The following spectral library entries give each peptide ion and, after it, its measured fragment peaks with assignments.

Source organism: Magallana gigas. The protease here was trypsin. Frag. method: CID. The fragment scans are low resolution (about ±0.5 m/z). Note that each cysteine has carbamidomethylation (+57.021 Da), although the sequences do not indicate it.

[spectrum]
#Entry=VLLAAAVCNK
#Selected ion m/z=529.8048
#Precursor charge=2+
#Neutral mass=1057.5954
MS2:
1) m/z 213.2 intensité 11 <b_2>
2) m/z 276.2 intensité 12
3) m/z 304.3 intensité 11
4) m/z 326.3 intensité 9 <b_3>
5) m/z 334.3 intensité 14
6) m/z 397.3 intensité 10 <b_4>
7) m/z 419.4 intensité 16
8) m/z 421.3 intensité 15 <y_3>
9) m/z 423.9 intensité 13 <y_8^2>
10) m/z 435.3 intensité 12
11) m/z 437.5 intensité 17
12) m/z 460.3 intensité 16
13) m/z 468.4 intensité 14 <b_5>
14) m/z 494.4 intensité 11
15) m/z 506.5 intensité 9
16) m/z 507.5 intensité 10
17) m/z 508.3 intensité 10
18) m/z 511.4 intensité 23 <a_6>
19) m/z 512.3 intensité 21
20) m/z 513.3 intensité 14
21) m/z 517.6 intensité 16
22) m/z 519.6 intensité 19
23) m/z 520.5 intensité 100
24) m/z 521.3 intensité 19
25) m/z 523.1 intensité 11
26) m/z 539.4 intensité 12 <b_6>
27) m/z 591.2 intensité 25 <y_5>
28) m/z 623.3 intensité 20
29) m/z 638.5 intensité 24 <b_7>
30) m/z 662.4 intensité 29 <y_6>
31) m/z 681.4 intensité 9
32) m/z 724.4 intensité 69
33) m/z 725.4 intensité 29
34) m/z 733.4 intensité 24 <y_7>
35) m/z 781.4 intensité 23
36) m/z 782.4 intensité 11
37) m/z 795.4 intensité 28
38) m/z 796.4 intensité 14
39) m/z 837.4 intensité 16
40) m/z 846.5 intensité 41 <y_8>
How sure: firm, 99%

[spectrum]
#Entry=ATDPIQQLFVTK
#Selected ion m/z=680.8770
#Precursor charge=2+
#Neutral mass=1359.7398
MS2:
1) m/z 248.2 intensité 7 <y_2>
2) m/z 270.2 intensité 3 <b_3-H2O>
3) m/z 347.3 intensité 9 <y_3>
4) m/z 470.4 intensité 3 <a_5>
5) m/z 494.3 intensité 23 <y_4>
6) m/z 498.4 intensité 6 <b_5>
7) m/z 528.8 intensité 3
8) m/z 537.5 intensité 100 <y_9^2>
9) m/z 538.4 intensité 3
10) m/z 572.4 intensité 4
11) m/z 586.9 intensité 4
12) m/z 595.0 intensité 78 <y_10^2>
13) m/z 607.5 intensité 11 <y_5>
14) m/z 608.4 intensité 4
15) m/z 626.4 intensité 10 <b_6>
16) m/z 645.7 intensité 9 <y_11^2>
17) m/z 654.3 intensité 6
18) m/z 663.6 intensité 7
19) m/z 672.1 intensité 72 <p-H2O^2>
20) m/z 672.8 intensité 4
21) m/z 735.5 intensité 10 <y_6>
22) m/z 736.6 intensité 8
23) m/z 754.4 intensité 9 <b_7>
24) m/z 792.6 intensité 3
25) m/z 846.6 intensité 3 <y_7-NH3>
26) m/z 850.6 intensité 3 <b_8-NH3>
27) m/z 863.6 intensité 17 <y_7>
28) m/z 864.5 intensité 11 <y_7 iso1>
29) m/z 867.6 intensité 11 <b_8>
30) m/z 868.6 intensité 4 <b_8 iso1>
31) m/z 976.7 intensité 3 <y_8>
32) m/z 1014.6 intensité 11 <b_9>
33) m/z 1015.6 intensité 3 <b_9 iso1>
34) m/z 1073.7 intensité 30 <y_9>
35) m/z 1074.7 intensité 20 <y_9 iso1>
36) m/z 1113.7 intensité 8 <b_10>
37) m/z 1114.7 intensité 6 <b_10 iso1>
38) m/z 1188.7 intensité 7 <y_10>
39) m/z 1189.7 intensité 4 <y_10 iso1>
40) m/z 1214.6 intensité 6 <b_11>
How sure: firm, 99%

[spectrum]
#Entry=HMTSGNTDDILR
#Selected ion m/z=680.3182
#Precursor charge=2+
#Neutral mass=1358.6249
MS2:
1) m/z 244.3 intensité 6
2) m/z 269.2 intensité 16 <b_2>
3) m/z 308.2 intensité 4
4) m/z 355.3 intensité 8
5) m/z 356.4 intensité 4
6) m/z 401.4 intensité 6 <y_3>
7) m/z 516.3 intensité 9 <y_4>
8) m/z 540.4 intensité 4
9) m/z 623.0 intensité 36
10) m/z 623.9 intensité 6
11) m/z 644.5 intensité 4
12) m/z 647.2 intensité 5
13) m/z 653.9 intensité 4
14) m/z 661.8 intensité 9
15) m/z 662.5 intensité 19
16) m/z 663.4 intensité 5
17) m/z 668.9 intensité 6
18) m/z 671.1 intensité 100 <p-H2O^2>
19) m/z 671.9 intensité 50
20) m/z 732.4 intensité 6 <y_6>
21) m/z 818.5 intensité 7
22) m/z 819.5 intensité 10
23) m/z 844.4 intensité 4 <b_8>
24) m/z 903.5 intensité 5 <y_8>
25) m/z 947.5 intensité 8
26) m/z 959.4 intensité 5 <b_9>
27) m/z 985.5 intensité 4
28) m/z 990.5 intensité 12 <y_9>
29) m/z 991.5 intensité 6 <y_9 iso1>
30) m/z 1047.6 intensité 5
31) m/z 1048.6 intensité 17
32) m/z 1049.5 intensité 6
33) m/z 1073.6 intensité 9 <y_10-H2O>
34) m/z 1091.5 intensité 52 <y_10>
35) m/z 1092.5 intensité 21 <y_10 iso1>
36) m/z 1114.6 intensité 12
37) m/z 1147.6 intensité 7
38) m/z 1148.7 intensité 4
39) m/z 1222.6 intensité 7 <y_11>
40) m/z 1223.6 intensité 4 <y_11 iso1>
How sure: firm, 99%